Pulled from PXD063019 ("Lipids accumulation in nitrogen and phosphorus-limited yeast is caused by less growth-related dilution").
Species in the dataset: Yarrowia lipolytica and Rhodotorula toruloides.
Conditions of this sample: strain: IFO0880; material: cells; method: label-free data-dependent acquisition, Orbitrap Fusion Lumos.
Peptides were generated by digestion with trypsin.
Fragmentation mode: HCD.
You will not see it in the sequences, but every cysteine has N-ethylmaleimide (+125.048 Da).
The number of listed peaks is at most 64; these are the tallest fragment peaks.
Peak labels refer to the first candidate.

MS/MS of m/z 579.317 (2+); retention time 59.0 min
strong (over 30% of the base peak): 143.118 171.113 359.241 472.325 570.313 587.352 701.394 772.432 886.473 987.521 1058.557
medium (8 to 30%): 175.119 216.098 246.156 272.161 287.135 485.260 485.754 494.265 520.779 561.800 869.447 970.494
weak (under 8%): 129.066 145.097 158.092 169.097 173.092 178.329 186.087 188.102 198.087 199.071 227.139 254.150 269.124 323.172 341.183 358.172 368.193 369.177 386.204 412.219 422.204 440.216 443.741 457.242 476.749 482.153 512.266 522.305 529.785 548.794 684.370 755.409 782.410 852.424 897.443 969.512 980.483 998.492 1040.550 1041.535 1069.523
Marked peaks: 987.521 y9+, 772.432 y7+, 701.394 y6+, 886.473 y8+, 171.113 b2+, 143.118 a2+, 570.313 parent-H2O++, 472.325 y4+, 359.241 y3+, 587.352 y5+, 1058.557 y10+, 520.779 y10-H2O++, 246.156 y2+, 216.098 int. TN, 175.119 y1+, 494.265 y9++, 970.494 y9-NH3+, 272.161 b3+, 869.447 y8-NH3+, 287.135 int. ATN, 485.260 y9-H2O++, 485.754 y9-NH3++, 173.092 int. AT, 269.124 int. ATN-H2O, 369.177 b4-NH3+, 1041.535 y10-NH3+, 358.172 int. ATNA, 457.242 b5+, 684.370 y6-NH3+, 440.216 b5-NH3+, 198.087 int. TN-H2O, 254.150 b3-H2O+, 969.512 y9-H2O+, 158.092 y1-NH3+, 443.741 y8++, 368.193 b4-H2O+, 186.087 int. NA, 386.204 b4+, 529.785 y10++, 145.097 int. AT-CO, 755.409 y7-NH3+, 188.102 int. TN-CO, 1040.550 y10-H2O+
First choice: VATNANDILAR (0.99)
PTMs: none
Formula: C48H84N16O17
Theoretical neutral mass: 1156.6200 Da
Matched intensity: 91%
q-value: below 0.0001
Precursor neutral mass: 1156.619 Da